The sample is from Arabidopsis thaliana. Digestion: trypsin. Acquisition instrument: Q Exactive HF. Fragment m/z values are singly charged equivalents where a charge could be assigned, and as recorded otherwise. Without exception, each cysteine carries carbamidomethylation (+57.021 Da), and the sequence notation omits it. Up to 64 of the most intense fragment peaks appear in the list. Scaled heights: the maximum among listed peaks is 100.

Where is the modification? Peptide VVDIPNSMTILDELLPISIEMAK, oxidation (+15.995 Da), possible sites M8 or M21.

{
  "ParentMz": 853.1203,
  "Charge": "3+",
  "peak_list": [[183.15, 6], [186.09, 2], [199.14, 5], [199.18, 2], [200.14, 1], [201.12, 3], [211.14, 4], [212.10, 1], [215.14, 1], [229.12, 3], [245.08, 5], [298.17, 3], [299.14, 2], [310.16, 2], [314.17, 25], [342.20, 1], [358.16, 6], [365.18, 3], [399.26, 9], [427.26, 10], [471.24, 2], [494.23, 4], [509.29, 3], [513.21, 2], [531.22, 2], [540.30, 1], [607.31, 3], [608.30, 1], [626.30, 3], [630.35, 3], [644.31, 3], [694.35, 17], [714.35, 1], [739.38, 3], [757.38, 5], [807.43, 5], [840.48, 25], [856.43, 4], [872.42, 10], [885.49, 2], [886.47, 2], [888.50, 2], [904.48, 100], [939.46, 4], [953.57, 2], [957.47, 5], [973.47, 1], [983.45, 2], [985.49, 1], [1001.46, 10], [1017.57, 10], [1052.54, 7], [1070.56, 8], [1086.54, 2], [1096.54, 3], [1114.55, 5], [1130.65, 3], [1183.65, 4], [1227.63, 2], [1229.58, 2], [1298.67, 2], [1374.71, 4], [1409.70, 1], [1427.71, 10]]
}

The site that agrees with y6 at 694.35, y8 at 904.48 and y9 at 1017.57 is M21 and not M8. The answer is M21, corresponding to VVDIPNSMTILDELLPISIEM[+15.9949]AK.

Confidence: near certain
Matched peaks: 183.15 internal IP-CO | 199.14 b2 | 200.14 y2-H2O | 201.12 y2-NH3 | 211.14 internal IP | 212.10 internal PN | 215.14 internal TI | 229.12 internal DI | 245.08 internal DE | 298.17 internal PIS | 299.14 internal PNS | 314.17 b3 | 342.20 internal ILD | 358.16 internal LDE | 365.18 y3 | 399.26 a4 | 427.26 b4 | 471.24 internal ILDE | 494.23 y4 | 509.29 y9²⁺ | 531.22 internal PNSMT | 540.30 internal PISIE | 607.31 y5 | 630.35 y11²⁺ | 644.31 internal PNSMTI | 694.35 y6 | 807.43 y7 | 840.48 y8-CH4SO | 856.43 b8 | 886.47 y8-H2O | 904.48 y8 | 939.46 b9-H2O | 953.57 y9-CH4SO | 957.47 b9 | 1017.57 y9 | 1052.54 b10-H2O | 1070.56 b10 | 1130.65 y10 | 1183.65 b11 | 1298.67 b12 | 1374.71 y12 | 1409.70 b13-H2O | 1427.71 b13